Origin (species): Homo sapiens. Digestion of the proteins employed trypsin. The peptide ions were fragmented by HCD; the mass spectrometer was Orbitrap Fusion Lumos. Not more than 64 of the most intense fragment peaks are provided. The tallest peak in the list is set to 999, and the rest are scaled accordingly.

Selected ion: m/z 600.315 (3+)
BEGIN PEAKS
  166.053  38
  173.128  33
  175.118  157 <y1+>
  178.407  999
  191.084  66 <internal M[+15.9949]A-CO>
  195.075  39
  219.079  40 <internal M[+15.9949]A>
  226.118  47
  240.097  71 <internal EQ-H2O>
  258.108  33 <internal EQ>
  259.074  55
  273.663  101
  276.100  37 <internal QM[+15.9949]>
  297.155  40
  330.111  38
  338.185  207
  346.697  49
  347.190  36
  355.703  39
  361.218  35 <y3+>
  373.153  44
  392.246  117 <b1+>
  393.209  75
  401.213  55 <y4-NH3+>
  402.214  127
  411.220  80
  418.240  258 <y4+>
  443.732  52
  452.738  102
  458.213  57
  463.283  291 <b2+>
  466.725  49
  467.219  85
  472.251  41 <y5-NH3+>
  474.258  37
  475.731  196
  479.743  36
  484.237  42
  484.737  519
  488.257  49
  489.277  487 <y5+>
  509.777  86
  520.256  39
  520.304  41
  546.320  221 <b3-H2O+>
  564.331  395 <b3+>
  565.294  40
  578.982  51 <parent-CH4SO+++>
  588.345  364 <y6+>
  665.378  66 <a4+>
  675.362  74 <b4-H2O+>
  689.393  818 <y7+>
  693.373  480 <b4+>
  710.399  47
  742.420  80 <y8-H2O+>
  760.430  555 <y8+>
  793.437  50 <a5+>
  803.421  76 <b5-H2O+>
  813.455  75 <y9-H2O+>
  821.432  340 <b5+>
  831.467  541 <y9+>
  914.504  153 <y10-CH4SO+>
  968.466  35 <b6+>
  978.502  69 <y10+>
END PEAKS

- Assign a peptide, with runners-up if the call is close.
  [+304.2071]-SATEQM[+15.9949]AATVAGSVR 99%